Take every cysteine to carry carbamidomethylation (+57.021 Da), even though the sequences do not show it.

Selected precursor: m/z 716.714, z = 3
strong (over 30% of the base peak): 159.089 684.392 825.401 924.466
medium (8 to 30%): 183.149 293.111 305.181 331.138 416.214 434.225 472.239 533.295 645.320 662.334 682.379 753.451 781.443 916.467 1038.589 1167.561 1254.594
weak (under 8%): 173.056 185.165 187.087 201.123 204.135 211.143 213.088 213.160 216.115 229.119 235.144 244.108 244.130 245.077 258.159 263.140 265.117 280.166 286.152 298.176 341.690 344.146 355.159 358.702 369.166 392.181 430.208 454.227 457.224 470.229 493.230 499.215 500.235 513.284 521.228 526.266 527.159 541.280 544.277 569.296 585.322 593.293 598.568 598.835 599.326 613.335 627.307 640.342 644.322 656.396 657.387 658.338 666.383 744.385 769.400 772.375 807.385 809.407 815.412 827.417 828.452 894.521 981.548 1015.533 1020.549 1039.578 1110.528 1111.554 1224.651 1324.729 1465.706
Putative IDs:
* LVKDEVPISGWVYEVETGK	high
Mods: none
Calculated mass: 2147.1150 Da
Bond coverage: 14 of 18
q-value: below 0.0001
Order taken from the database: L1-V2, K3-E5, G18-K19
Peaks accounted for: 204.135 is y2, 305.181 is y3, 434.225 is y4, 533.295 is y5, 662.334 is y6, 825.401 is y7, 924.466 is y8, 1110.528 is y9, 1167.561 is y10, 1254.594 is y11, 213.160 is b2, 585.322 is b5, 684.392 is b6, 781.443 is b7, 894.521 is b8, 981.548 is b9, 1038.589 is b10, 1224.651 is b11, 416.214 is y4-H2O, 644.322 is y6-H2O, 645.320 is y6-NH3, 807.385 is y7-H2O, 454.227 is y8-NH3(2+), 666.383 is b6-H2O, 185.165 is a2, 656.396 is a6, 753.451 is a7, 183.149 is internal PI-CO, 201.123 is internal IS, 211.143 is internal PI, 229.119 is internal EV, 235.144 is internal VY-CO, 244.108 is internal GW, 244.130 is internal KD, 245.077 is internal DE, 258.159 is internal WV-CO, 263.140 is internal VY, 265.117 is internal YE-CO, 280.166 is internal PIS-H2O, 286.152 is internal WV, 293.111 is internal YE, 298.176 is internal PIS, 331.138 is internal SGW, 344.146 is internal DEV, 392.181 is internal VYE, 430.208 is internal SGWV, 472.239 is internal VKDE, 640.342 is internal PISGWV, 159.089 is imm W

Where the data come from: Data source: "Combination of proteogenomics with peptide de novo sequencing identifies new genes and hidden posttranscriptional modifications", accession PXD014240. Sample organism: Sordaria macrospora. Recorded for this sample: strain: R19027 (wild type); genotype: wild type; genome: PRJNA391581; material: mycelium; time: 7 days; medium: BMM liquid medium; method: trypsin digestion, pH 8. The proteins underwent trypsin digestion.